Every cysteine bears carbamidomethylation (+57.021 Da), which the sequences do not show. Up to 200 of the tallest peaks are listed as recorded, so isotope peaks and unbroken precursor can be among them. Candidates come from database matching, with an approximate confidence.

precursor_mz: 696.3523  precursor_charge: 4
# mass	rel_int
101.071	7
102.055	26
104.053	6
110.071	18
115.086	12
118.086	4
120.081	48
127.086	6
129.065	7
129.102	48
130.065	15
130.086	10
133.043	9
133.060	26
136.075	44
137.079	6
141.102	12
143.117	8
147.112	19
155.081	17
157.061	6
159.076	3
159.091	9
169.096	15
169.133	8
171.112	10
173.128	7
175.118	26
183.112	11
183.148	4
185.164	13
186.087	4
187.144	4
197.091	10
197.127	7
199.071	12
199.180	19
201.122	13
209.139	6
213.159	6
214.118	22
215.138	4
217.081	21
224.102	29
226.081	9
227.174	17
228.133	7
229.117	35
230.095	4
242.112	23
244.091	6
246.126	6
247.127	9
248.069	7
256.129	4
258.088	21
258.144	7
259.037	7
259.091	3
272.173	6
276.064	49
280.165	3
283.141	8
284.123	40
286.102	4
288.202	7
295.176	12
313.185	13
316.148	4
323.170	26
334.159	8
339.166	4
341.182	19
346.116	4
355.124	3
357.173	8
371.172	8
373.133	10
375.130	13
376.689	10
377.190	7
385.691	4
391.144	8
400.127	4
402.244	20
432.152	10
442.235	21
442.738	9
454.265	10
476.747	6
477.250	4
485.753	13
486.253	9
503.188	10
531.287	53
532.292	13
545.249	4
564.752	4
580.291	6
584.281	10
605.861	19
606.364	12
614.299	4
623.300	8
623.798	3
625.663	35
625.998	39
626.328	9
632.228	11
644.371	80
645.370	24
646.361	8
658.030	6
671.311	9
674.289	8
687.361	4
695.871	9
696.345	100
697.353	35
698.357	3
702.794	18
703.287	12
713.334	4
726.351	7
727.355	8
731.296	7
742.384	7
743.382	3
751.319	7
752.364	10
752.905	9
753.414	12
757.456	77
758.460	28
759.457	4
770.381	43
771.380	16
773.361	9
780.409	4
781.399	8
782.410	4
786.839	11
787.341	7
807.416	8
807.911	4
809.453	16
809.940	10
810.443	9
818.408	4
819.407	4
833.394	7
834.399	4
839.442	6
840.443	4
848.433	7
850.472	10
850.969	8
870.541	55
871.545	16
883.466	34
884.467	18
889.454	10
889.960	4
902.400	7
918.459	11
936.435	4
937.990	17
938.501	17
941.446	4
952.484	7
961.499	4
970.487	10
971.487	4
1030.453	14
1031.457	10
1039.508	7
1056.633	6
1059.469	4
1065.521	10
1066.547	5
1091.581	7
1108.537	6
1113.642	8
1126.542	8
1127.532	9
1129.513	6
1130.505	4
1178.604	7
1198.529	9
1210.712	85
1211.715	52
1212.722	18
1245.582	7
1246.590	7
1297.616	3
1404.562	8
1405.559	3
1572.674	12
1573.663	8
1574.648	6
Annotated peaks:
  102.055 Imm-E
  133.043 Imm-C(cam)
  175.118 y1
  224.102 int. PGS-H2O
  228.133 int. VGA
  242.112 int. PGS
  248.069 a2
  276.064 b2
  283.141 int. ANP
  288.202 y2
  323.170 int. PAPG
  339.166 int. LEN-H2O
  341.182 int. PGSV
  346.116 int. CAN
  357.173 int. LEN
  375.130 b3
  402.244 y3
  432.152 b4
  454.265 int. PGSVI
  486.253 int. EVEK
  503.188 b5
  531.287 y4
  532.292 y4 isotope
  605.861 y11(2+)
  606.364 y11(2+) isotope
  632.228 b6
  644.371 y5
  645.370 y5 isotope
  696.345 p(4+)
  702.794 b13(2+)
  731.296 b7
  751.319 b14(2+)
  757.456 y6
  758.460 y6 isotope
  759.457 y6 2nd isotope
  786.839 b15(2+)
  787.341 b15(2+) isotope
  870.541 y7
  871.545 y7 isotope
  889.454 y17-NH3(2+)
  889.960 y17-NH3(2+) isotope
  1056.633 y9
  1059.469 b10
  1113.642 y10
  1126.542 b22(2+)
  1210.712 y11
  1211.715 y11 isotope
  1212.722 y11 2nd isotope
  1404.562 b13
  1405.559 b13 isotope
  1572.674 b15
Peptide call: DCVGAEVEKACANPAPGSVILLENLR (prob. 99%)
Mods: only the fixed ones; Molecular formula: C117H196N34O40S2; Matched intensity: 41%; Bonds covered: 19 of 25; Protein match: Phosphoglycerate kinase 2 (PGK2, P07205); Protein's organism: Homo sapiens; Order not fixed by the main ion series: D1-C2, E8-A10, C11-N13, S18-V19

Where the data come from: The sample comes from Homo sapiens. Sample conditions: material: ejaculated spermatozoa. Digestion: trypsin. Method used for fragmentation: HCD.